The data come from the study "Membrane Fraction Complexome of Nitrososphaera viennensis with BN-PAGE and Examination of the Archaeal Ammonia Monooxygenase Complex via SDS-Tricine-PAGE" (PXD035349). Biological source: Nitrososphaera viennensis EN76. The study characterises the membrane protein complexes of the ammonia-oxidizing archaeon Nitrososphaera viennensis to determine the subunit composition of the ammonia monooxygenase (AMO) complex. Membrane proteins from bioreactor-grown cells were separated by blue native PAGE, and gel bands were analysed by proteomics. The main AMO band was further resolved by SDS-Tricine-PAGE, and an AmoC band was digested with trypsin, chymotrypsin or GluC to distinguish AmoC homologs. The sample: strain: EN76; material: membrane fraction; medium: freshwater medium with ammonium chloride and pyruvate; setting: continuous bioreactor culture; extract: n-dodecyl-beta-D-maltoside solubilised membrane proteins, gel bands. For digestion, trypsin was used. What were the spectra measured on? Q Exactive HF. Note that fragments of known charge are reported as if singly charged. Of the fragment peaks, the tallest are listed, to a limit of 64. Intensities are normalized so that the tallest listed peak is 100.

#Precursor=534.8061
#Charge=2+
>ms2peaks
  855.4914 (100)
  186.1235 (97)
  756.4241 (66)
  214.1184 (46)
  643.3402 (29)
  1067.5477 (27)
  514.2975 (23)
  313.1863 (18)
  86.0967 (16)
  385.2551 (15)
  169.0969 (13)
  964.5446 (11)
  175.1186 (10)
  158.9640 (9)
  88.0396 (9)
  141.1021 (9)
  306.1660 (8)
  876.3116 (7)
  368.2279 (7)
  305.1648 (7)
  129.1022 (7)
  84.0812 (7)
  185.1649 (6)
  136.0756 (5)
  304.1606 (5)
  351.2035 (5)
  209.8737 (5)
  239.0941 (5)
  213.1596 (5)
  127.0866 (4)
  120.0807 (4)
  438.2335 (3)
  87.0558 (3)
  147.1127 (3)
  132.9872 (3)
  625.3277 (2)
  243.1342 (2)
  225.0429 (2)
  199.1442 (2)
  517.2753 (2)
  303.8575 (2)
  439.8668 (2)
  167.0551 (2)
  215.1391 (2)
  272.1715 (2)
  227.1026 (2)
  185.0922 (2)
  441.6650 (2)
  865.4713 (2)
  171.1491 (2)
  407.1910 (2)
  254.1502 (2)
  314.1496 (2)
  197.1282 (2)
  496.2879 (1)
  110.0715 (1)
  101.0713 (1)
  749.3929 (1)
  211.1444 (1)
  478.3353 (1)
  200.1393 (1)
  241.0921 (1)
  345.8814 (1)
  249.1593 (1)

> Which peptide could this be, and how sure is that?
NVVLEEPIR
Match probability: 99%

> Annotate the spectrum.
175.12 y1 | 385.26 y3 | 514.30 y4 | 643.34 y5 | 756.42 y6 | 855.49 y7 | 214.12 b2 | 313.19 b3 | 368.23 y3-NH3 | 496.29 y4-H2O | 625.33 y5-H2O | 87.06 a1 | 186.12 a2 | 171.15 internal VV-CO | 185.16 internal VL-CO | 199.14 internal VV | 211.14 internal PI | 213.16 internal VL | 215.14 internal LE-CO | 227.10 internal EP | 243.13 internal LE | 86.10 immonium L/I

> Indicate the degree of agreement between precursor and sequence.
Calculation gives m/z 534.8060, hence an error of +0.1 ppm.

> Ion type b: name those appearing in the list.
b2 and b3.